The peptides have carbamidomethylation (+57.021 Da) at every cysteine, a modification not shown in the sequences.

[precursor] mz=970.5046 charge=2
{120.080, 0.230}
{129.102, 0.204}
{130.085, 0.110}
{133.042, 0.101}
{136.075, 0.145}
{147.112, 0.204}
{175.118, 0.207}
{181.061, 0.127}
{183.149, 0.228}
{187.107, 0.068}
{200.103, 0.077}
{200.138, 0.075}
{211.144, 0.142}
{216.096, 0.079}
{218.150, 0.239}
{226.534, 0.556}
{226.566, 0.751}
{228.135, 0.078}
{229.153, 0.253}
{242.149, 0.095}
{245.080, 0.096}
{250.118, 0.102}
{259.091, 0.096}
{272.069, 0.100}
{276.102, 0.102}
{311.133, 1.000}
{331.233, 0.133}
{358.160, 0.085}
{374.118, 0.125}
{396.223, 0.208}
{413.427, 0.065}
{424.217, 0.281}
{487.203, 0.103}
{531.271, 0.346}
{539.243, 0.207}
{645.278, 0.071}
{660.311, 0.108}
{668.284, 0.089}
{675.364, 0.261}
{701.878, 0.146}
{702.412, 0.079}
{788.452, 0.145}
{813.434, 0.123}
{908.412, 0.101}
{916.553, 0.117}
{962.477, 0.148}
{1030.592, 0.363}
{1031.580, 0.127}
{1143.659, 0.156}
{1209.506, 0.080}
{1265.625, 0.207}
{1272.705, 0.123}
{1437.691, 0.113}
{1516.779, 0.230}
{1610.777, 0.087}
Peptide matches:
#1 [Gln->pyro-Glu]-QAQIDEEINKINTELAK [confident, 99%]
Modified residues: cyclisation to pyroglutamate on the N-terminus
Theoretical neutral mass: 1938.9898 Da
Error: +2.5 ppm
Share of listed intensity explained: 47%
Source protein: ABC transporter permease (CBS1_02375, A0ABX5QQS1)
Protein positions: 377-393
Species: Fervidobacterium changbaicum
Precursor neutral mass: 1938.995 Da
Order taken from the database: Q1-Q3, N12-E14
Peak assignments: 311.133 b3+, 1030.592 y9+, 424.217 b4+, 675.364 y6+, 218.150 y2+, 1516.779 y13+, 396.223 a4+, 1265.625 b11+, 539.243 b5+, 129.102 y1-H2O+, 147.112 y1+, 1143.659 y10+, 788.452 y7+, 331.233 y3+, 374.118 int. DEE, 1272.705 y11+, 916.553 y8+, 130.085 y1-NH3+, 487.203 int. IDEE, 668.284 b6+, 358.160 int. IDE, 200.138 y2-H2O+

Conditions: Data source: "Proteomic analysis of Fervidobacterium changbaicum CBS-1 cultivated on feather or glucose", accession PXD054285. The specimen is from Fervidobacterium changbaicum. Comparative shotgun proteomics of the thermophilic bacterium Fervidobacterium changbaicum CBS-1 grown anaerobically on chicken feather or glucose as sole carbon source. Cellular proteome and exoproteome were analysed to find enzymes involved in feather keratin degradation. Sample conditions: strain: CBS-1; genome: CP026721. The enzyme used for digestion was trypsin. Instrument = Orbitrap Exploris 480.